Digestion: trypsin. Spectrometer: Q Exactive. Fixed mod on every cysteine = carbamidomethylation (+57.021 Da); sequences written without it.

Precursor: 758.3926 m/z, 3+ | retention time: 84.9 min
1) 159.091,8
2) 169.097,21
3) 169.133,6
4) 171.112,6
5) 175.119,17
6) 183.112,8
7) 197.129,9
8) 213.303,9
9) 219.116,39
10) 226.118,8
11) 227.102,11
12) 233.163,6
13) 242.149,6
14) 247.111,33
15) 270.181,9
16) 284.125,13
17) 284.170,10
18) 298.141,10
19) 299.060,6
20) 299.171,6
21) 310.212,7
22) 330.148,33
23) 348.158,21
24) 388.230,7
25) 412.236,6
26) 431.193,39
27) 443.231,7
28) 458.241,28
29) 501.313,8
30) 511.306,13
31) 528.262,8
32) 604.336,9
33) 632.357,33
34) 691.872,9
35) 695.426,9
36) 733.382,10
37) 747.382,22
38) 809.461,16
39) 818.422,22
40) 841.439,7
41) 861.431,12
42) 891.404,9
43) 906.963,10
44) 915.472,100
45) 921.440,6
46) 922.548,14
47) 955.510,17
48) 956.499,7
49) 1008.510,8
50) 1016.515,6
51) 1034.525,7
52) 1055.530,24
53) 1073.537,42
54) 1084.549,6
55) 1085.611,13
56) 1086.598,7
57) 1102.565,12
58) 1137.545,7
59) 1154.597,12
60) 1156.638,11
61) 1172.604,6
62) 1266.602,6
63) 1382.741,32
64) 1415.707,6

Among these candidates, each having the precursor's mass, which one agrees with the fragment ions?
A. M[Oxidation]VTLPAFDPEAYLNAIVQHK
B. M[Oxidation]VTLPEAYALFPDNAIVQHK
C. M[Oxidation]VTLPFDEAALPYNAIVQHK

Best fit: A
Looking at matched b and y ions, we get 13 for A, 9 for B and 8 for C.

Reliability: confident
Labelled peaks:
m/z 219.12: a2
m/z 431.19: internal PAFD
m/z 330.15: b3-H2O
m/z 247.11: b2
m/z 1382.74: y12
m/z 1055.53: b19-NH3++
m/z 348.16: b3
m/z 809.46: y7
m/z 922.55: y8
m/z 1085.61: y9
m/z 511.31: y4
m/z 1156.64: y10
m/z 284.17: y2
m/z 906.96: y16++
m/z 298.14: internal PEA
m/z 695.43: y6
m/z 691.87: y12++
m/z 183.11: b2-CH4SO
m/z 443.23: b4-H2O
m/z 412.24: y3
m/z 299.17: internal LNA